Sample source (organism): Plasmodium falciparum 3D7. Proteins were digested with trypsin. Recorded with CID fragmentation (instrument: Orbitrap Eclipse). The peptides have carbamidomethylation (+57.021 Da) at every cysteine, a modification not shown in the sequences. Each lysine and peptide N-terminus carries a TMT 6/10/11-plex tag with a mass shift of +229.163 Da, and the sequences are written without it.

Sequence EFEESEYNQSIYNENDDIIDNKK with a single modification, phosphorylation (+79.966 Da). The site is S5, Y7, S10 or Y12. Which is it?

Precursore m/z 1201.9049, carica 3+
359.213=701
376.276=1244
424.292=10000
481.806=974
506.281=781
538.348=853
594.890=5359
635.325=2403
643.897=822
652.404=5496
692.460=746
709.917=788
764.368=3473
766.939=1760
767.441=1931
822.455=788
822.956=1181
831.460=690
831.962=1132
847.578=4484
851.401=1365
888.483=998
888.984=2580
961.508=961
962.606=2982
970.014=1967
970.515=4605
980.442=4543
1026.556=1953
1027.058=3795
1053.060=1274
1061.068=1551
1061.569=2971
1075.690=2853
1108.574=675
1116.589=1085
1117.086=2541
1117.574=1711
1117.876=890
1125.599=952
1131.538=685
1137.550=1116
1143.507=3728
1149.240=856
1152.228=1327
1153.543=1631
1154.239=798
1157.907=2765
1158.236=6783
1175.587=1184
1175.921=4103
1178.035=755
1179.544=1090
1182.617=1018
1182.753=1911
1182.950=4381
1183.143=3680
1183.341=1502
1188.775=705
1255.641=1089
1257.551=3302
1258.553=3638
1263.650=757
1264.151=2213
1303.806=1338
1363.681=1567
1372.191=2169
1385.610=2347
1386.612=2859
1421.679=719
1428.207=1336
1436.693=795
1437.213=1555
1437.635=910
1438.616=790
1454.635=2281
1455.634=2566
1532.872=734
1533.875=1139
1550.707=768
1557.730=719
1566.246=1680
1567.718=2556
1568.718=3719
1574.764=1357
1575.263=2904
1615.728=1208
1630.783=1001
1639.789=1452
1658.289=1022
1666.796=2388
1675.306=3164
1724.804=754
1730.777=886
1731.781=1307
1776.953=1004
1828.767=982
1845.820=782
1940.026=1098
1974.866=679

The signal assigned to y12++ at 970.014 and y13++ at 1026.556 is compatible with S10 and not with Y12. Localization to S10 is in line with b7 at 1143.507, b8 at 1257.551 and b9 at 1385.610; localization to Y7 is not. ion(s): b6 at 980.442, b7 at 1143.507 and b8 at 1257.551 | fits: S10 | does not fit: S5. S10 is the site: EFEESEYNQS(ph)IYNENDDIIDNKK.

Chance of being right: 99%
Annotated peaks:
b1: 359.213
y1: 376.276
y3++: 424.292
y4++: 481.806
b2: 506.281
y5++: 538.348
y6++: 594.890
b3: 635.325
y7-NH3++: 643.897
y7++: 652.404
y8++: 709.917
b4: 764.368
y9++: 766.939
y9++ M+1: 767.441
y10-H2O++: 822.455
y10-H2O++ M+1: 822.956
y10++: 831.460
y10++ M+1: 831.962
y3: 847.578
b5: 851.401
y11++: 888.483
y12-NH3++: 961.508
y4: 962.606
y12++: 970.014
b6: 980.442
y13++: 1026.556
y13++ M+1: 1027.058
y14-H3PO4++: 1061.068
y14-H3PO4++ M+1: 1061.569
y5: 1075.690
b7: 1143.507
y6: 1188.775
b8: 1257.551
b8 M+1: 1258.553
y17-H3PO4++: 1263.650
y17-H3PO4++ M+1: 1264.151
y7: 1303.806
b9: 1385.610
b9 M+1: 1386.612
b10-H3PO4: 1454.635
b10-H3PO4 M+1: 1455.634
y9: 1532.872
y9 M+1: 1533.875
b11-H3PO4: 1567.718
b11-H3PO4 M+1: 1568.718
b12-H3PO4: 1730.777
b12-H3PO4 M+1: 1731.781
b12: 1828.767